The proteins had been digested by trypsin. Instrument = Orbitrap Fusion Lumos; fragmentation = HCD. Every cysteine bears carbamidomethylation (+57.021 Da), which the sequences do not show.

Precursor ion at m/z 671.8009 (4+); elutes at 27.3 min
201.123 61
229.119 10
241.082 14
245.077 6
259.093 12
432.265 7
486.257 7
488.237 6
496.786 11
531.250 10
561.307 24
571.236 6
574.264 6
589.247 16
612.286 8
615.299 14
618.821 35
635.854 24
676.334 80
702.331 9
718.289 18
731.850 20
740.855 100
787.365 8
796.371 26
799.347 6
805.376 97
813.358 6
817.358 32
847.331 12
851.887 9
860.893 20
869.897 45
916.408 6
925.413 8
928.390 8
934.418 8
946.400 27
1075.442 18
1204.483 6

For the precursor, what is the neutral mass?
The value is 2683.174 Da, the product of (m/z − 1.00728) and 4.

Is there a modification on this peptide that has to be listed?
No modifications to list.

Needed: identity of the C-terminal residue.
Lysine, K.

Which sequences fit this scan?
DIKEESDEEEEDDEESGRLRFK (confidence 99%)

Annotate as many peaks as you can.
a2: 201.123
b2: 229.119
internal EE-H2O: 241.082
internal DE: 245.077
internal EE: 259.093
y7^2: 432.265
b4: 486.257
y8^2: 496.786
y9^2: 561.307
b5: 615.299
y10^2: 618.821
y11^2: 676.334
b6: 702.331
y12-H2O^2: 731.850
y12^2: 740.855
y13-H2O^2: 796.371
b7-H2O: 799.347
y13^2: 805.376
b7: 817.358
y14-H2O^2: 860.893
y14^2: 869.897
y15-H2O^2: 925.413
b8-H2O: 928.390
y15^2: 934.418
b8: 946.400
b9: 1075.442
b10: 1204.483

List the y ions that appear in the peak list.
y7, y8, y9, y10, y11, y12, y13, y14 and y15.

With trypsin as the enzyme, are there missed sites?
3, namely after K3, R18 and R20.

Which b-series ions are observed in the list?
b2, b4, b5, b6, b7, b8, b9 and b10.